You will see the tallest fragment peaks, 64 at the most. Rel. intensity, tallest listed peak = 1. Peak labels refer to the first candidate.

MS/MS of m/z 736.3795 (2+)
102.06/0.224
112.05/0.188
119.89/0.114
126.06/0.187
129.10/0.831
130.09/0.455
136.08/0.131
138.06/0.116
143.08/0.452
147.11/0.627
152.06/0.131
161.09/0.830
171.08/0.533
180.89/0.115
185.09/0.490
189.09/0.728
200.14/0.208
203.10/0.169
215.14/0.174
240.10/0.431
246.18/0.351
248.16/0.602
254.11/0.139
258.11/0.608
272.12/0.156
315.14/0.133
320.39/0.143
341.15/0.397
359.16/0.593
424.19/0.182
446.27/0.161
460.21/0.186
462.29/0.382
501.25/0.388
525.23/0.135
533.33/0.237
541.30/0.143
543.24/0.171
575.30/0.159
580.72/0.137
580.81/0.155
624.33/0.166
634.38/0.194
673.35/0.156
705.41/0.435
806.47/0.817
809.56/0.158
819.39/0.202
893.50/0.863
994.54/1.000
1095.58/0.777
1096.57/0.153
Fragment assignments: {"y1-H2O": 129.10, "y1-NH3": 130.09, "y1": 147.11, "a2": 161.09, "b2-H2O": 171.08, "int. TT-H2O": 185.09, "b2": 189.09, "int. TT": 203.10, "int. TI": 215.14, "y2": 248.16, "b3-H2O": 258.11, "b4-H2O": 359.16, "b5-H2O": 460.21, "y4": 462.29, "y5": 533.33, "y6": 634.38, "y7": 705.41, "y8": 806.47, "y9": 893.50, "y10": 994.54, "y11": 1095.58}
Putative peptide: TSSTTTSTATATITK - firm, 99%
PTMs: none
Elemental formula: C59H106N16O27
Monoisotopic mass: 1470.7413 Da
Precursor mass error: +2.1 ppm
Backbone bonds with an ion: 11 of 14
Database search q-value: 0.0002
Precursor neutral mass: 1470.744 Da
Cleavage: one end was not made by the enzyme

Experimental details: The sample analysed here came from Drosophila melanogaster. Cleaved with trypsin. Data were collected with HCD fragmentation on Q Exactive.